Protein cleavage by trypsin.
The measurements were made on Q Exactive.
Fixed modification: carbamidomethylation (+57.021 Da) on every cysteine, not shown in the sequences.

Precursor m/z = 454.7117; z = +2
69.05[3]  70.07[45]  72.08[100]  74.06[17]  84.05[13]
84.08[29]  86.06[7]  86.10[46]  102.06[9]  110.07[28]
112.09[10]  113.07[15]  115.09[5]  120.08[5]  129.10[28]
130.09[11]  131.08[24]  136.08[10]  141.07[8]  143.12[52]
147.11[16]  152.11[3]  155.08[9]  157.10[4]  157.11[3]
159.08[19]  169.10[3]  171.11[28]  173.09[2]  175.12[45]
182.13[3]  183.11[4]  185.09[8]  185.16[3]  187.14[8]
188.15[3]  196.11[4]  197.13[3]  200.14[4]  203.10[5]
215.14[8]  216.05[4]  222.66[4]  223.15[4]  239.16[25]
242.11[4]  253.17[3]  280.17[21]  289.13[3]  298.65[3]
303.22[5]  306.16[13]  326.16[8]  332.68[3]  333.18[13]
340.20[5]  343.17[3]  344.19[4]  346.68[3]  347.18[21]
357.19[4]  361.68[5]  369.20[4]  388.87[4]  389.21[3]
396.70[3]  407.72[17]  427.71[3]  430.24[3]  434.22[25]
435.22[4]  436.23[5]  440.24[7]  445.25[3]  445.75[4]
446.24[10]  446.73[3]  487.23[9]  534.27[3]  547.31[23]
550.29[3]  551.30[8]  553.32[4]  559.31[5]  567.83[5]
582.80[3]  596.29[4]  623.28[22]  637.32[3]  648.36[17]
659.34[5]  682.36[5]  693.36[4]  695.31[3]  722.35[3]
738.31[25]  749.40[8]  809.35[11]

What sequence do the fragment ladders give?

The precursor's neutral mass is 907.409 Da, given m/z 454.7117 and charge 2+.

From a start of water plus a proton (19.018), the y ions read from the C-terminal end:
y1 175.12: +156.10 = R
y2 306.16: +131.04 = M
y 623.28: +317.12 = perhaps M + W (order unknown)
y 738.31: +115.03 = D
y 809.35: +71.04 = A
Last y ion to whole peptide (MH+): 99.07 = V

Combined: VAD<gap 317.12>MR. These steps give only the mass of each gap.

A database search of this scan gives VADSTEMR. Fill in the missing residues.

STE accounts for the 317.12 gap (calc. 317.122).
Total: 907.407 Da calculated, 907.409 Da from the precursor.

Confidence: 0.99
Marked peaks: 72.08 is V immonium, 143.12 is a2, 175.12 is y1, 171.11 is b2, 738.31 is y6, 623.28 is y5, 74.06 is T immonium, 84.05 is E-H2O immonium, 306.16 is y2, 809.35 is y7, 112.09 is R-NH3 immonium, 102.06 is E immonium, 289.13 is y2-NH3, 157.11 is y1-H2O